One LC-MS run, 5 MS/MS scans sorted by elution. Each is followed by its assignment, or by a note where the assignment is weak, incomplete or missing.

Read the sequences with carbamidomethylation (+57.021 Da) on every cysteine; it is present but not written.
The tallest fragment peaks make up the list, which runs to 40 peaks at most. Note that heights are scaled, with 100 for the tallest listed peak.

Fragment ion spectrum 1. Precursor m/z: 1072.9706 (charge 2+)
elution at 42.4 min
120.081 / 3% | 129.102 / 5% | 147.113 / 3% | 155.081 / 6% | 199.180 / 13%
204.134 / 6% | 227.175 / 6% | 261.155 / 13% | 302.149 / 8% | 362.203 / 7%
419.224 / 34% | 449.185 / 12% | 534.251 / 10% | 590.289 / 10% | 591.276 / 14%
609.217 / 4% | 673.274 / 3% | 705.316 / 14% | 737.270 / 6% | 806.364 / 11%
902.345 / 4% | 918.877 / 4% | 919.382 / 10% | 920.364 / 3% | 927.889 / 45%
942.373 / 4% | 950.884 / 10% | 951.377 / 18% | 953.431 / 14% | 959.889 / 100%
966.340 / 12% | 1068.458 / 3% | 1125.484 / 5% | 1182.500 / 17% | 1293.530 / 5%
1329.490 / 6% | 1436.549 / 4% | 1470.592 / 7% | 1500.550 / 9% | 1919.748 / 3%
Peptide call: IIPGFM[+15.9949]CQGGDFTNGN[+0.9840]GTGGK
How sure: leaning, 75%
Next best: IIP[+15.9949]GFMCQGGDFTNGN[+0.9840]GTGGK, doubtful, 20%
The doubt is over which residue is modified.
Measured neutral mass: 2143.927 Da
Ion assignments (first sequence):
  147.113 y1
  204.134 y2
  261.155 y3
  362.203 y4
  419.224 y5
  534.251 y6
  591.276 y7
  705.316 y8
  806.364 y9
  953.431 y10
  1068.458 y11
  1125.484 y12
  1182.500 y13
  1470.592 y15
  959.889 y19²⁺
  227.175 b2
  129.102 y1-H2O
  1293.530 y14-NH3
  927.889 y19-CH4SO²⁺
  950.884 y19-H2O²⁺
  951.377 y19-NH3²⁺
  199.180 a2
  155.081 internal PG
  302.149 internal PGF
  449.185 internal PGFM[+15.9949]
  609.217 internal PGFM[+15.9949]C
  737.270 internal PGFM[+15.9949]CQ
  120.081 imm. F

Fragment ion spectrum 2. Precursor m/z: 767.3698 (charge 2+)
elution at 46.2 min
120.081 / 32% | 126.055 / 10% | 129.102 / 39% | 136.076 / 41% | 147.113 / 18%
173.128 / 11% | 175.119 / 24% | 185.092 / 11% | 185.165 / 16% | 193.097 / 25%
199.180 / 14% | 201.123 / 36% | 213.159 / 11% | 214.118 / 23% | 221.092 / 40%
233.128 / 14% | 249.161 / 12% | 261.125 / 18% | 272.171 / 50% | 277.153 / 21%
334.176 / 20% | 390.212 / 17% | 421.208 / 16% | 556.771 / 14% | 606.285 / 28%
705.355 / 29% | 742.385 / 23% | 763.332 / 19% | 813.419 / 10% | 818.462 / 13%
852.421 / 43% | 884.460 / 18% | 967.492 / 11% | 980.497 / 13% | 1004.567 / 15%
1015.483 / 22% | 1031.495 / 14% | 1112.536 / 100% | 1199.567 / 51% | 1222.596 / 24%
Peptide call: GYISPYFVTDSQR as its M+1 isotope
How sure: fairly confident, 90%
Modified residues: none
Calculated monoisotopic mass: 1531.7307 Da
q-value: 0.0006
Measured neutral mass: 1532.725 Da (M+1 peak)
Stretches of unproven order: G1-Y2, T9-D10, S11-Q12
Ion assignments:
  175.119 y1
  390.212 y3
  606.285 y5
  705.355 y6
  852.421 y7
  1015.483 y8
  1112.536 y9
  556.771 y9²⁺
  1199.567 y10
  221.092 b2
  334.176 b3
  421.208 b4
  193.097 a2
  173.128 internal IS-CO
  185.092 internal SP
  201.123 internal IS
  233.128 internal PY-CO
  249.161 internal YI-CO
  261.125 internal PY
  277.153 internal YI
  120.081 imm. F
  136.076 imm. Y

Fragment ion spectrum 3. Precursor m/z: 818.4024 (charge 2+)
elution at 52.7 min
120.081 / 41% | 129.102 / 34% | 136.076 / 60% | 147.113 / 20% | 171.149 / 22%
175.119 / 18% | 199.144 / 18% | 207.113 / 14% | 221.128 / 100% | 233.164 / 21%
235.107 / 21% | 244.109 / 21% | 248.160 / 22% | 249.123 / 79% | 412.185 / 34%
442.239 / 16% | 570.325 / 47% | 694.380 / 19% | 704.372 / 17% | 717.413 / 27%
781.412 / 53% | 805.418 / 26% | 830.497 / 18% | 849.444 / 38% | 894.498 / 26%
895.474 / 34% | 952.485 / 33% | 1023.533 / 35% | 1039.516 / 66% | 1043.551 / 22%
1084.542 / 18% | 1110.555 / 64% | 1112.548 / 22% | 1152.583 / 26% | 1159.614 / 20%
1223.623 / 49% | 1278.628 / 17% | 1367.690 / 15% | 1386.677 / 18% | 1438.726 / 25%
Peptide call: TFYAEEISSM[+15.9949]VLTK as its M+1 isotope
How sure: confident, 99%
Modified residues: oxidation on M10
Calculated monoisotopic mass: 1633.7909 Da
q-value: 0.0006
Taxon: Stylophora pistillata
Measured neutral mass: 1634.790 Da (M+1 peak)
Stretches of unproven order: T1-F2, S9-L12
Ion assignments:
  147.113 y1
  248.160 y2
  694.380 y6
  781.412 y7
  894.498 y8
  1023.533 y9
  1152.583 y10
  1223.623 y11
  1386.677 y12
  249.123 b2
  412.185 b3
  129.102 y1-H2O
  717.413 y7-CH4SO
  830.497 y8-CH4SO
  1159.614 y11-CH4SO
  221.128 a2
  207.113 internal YA-CO
  235.107 internal YA
  120.081 imm. F
  136.076 imm. Y

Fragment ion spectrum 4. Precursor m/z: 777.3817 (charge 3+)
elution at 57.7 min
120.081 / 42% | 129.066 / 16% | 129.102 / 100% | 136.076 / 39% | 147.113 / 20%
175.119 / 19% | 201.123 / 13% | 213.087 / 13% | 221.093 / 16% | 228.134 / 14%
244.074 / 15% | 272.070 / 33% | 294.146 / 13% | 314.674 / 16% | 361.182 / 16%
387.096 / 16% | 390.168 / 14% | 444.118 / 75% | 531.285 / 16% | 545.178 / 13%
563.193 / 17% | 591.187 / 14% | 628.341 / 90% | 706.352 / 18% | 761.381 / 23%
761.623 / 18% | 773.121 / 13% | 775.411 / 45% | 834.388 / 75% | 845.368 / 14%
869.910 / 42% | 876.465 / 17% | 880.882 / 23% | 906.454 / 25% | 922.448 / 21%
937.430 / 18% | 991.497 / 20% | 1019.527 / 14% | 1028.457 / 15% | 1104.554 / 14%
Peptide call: KDLYAN[+0.9840]TVLSGGSTM[+15.9949]FPGIADR
How sure: fairly confident, 85%
Next best: something unlisted, doubtful, 15%
Modified residues: deamidation on N6 and oxidation on M15
Calculated monoisotopic mass: 2329.1260 Da
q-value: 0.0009
Measured neutral mass: 2329.123 Da
Stretches of unproven order: K1-V8, S10-T14, G18-I19, A20-D21
Ion assignments:
  175.119 y1
  361.182 y3
  531.285 y5
  628.341 y6
  314.674 y6²⁺
  775.411 y7
  922.448 y8
  906.454 b8
  1019.527 b9
  120.081 imm. F
  136.076 imm. Y

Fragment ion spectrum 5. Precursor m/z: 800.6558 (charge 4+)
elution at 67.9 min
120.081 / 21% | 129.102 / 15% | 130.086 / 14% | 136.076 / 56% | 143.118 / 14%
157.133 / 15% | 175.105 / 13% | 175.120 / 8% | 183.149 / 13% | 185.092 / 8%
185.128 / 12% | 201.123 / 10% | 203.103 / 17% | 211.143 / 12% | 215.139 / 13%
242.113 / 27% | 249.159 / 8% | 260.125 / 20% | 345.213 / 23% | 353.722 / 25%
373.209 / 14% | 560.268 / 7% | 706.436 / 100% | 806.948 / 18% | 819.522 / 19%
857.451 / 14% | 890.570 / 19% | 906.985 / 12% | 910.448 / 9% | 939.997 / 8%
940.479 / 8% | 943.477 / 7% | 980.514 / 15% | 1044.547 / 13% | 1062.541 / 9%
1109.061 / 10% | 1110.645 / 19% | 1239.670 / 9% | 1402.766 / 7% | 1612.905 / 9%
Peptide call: unassigned
Measured neutral mass: 3198.594 Da

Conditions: The peptides result from digestion with trypsin. The technique used to fragment the peptides was HCD.